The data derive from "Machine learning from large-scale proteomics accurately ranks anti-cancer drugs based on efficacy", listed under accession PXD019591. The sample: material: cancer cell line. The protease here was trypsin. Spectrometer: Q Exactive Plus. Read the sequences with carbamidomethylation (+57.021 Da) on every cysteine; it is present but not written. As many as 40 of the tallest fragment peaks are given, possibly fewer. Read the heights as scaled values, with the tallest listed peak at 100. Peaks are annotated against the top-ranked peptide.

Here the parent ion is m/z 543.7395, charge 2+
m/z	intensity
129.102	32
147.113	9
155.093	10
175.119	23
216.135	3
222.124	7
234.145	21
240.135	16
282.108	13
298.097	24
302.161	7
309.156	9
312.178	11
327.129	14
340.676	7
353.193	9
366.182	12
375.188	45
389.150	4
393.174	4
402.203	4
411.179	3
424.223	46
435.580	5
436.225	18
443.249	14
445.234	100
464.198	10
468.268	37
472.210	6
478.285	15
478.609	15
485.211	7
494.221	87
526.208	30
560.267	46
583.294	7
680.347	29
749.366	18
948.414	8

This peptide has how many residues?
Residues: 9.

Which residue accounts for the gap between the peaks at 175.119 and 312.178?
Spacing 137.059 -> histidine (H), residue mass 137.059.

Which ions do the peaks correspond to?
y1 +R 175.12, y2 +H 312.18, y4 +GV 468.27, y5 +D 583.29, y6 +P 680.35, y6++ 340.68, b2 +[-17.0265]-QK 240.14, y7-H3PO4 749.37, y7-H3PO4++ 375.19, b2-H2O 222.12, b3-H3PO4 309.16

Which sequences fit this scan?
[-17.0265]-QKS[+79.9663]PDGVHR, probability 0.99